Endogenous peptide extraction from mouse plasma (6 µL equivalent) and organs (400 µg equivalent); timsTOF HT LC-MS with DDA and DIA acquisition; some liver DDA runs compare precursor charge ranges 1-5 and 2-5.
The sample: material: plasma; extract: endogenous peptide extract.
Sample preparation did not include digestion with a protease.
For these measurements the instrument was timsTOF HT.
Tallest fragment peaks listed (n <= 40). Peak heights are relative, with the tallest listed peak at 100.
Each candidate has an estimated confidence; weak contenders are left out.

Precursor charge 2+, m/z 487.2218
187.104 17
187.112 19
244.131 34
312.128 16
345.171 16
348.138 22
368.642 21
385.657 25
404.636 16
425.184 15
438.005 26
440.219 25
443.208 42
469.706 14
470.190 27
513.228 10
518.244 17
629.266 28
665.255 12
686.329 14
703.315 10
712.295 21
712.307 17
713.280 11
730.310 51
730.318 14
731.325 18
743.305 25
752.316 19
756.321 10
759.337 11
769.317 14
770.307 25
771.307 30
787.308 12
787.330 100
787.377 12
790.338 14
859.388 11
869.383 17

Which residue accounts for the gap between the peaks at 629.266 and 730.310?
Here the gap is 101.044, a match for threonine (T) with its residue mass of 101.048.

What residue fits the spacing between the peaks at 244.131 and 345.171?
The difference is 101.040, which corresponds to threonine (T), residue mass 101.048.

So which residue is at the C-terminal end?
It is alanine (A).

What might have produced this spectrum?
NGDRGETGPA
Match probability: 0.99
Lower-ranked matches: none found

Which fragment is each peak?
b8 = 787.330, b7 = 730.310, b4 = 443.208, y3 = 244.131, b6 = 629.266, b8-NH3++ = 385.657, b8-NH3 = 770.307, y2 = 187.104, b7-H2O = 712.307, y4 = 345.171, b4-H2O = 425.184, b8-H2O = 769.317, b7-NH3 = 713.280, a8 = 759.337, y9 = 859.388, y6-H2O = 513.228

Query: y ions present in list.
y2, y3, y4 and y9.